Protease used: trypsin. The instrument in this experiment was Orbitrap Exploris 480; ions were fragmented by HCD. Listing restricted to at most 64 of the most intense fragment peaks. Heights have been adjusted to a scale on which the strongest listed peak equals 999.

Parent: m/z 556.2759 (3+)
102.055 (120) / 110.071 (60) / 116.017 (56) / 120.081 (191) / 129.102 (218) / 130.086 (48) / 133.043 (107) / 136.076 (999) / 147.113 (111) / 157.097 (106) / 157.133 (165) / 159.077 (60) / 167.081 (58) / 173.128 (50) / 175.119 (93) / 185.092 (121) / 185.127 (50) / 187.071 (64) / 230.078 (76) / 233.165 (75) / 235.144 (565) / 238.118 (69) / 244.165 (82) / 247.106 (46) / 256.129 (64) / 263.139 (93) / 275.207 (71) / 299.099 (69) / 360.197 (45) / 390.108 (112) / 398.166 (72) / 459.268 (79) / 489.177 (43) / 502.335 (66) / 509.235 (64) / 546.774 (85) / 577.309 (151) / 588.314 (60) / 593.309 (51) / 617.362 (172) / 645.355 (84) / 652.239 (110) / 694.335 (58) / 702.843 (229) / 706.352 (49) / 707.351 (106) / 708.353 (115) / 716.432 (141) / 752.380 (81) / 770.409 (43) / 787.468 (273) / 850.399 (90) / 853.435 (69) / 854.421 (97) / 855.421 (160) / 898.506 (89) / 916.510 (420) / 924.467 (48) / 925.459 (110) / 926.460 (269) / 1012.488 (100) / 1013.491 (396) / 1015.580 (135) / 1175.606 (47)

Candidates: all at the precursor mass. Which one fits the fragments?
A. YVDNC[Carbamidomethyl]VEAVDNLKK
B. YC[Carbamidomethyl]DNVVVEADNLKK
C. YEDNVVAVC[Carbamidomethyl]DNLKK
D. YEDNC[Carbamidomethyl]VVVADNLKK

Option: A; peptide: YVDNC[Carbamidomethyl]VEAVDNLKK. Number of matched b and y ions: 14 for A, 8 for B, 5 for C and 6 for D.

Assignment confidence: near certain
Matched peaks:
mz,ion
102.055,imm. E
129.102,y1-H2O
130.086,y1-NH3
133.043,imm. C(cam)
136.076,imm. Y
147.113,y1
230.078,internal DN
235.144,a2
263.139,b2
275.207,y2
390.108,internal DNC[Carbamidomethyl]
489.177,internal VDNC[Carbamidomethyl]
502.335,y4
588.314,y10^2
617.362,y5
652.239,b5
694.335,y12-NH3^2
702.843,y12^2
716.432,y6
752.380,y13^2
787.468,y7
898.506,y8-H2O
916.510,y8
1015.580,y9
1175.606,y10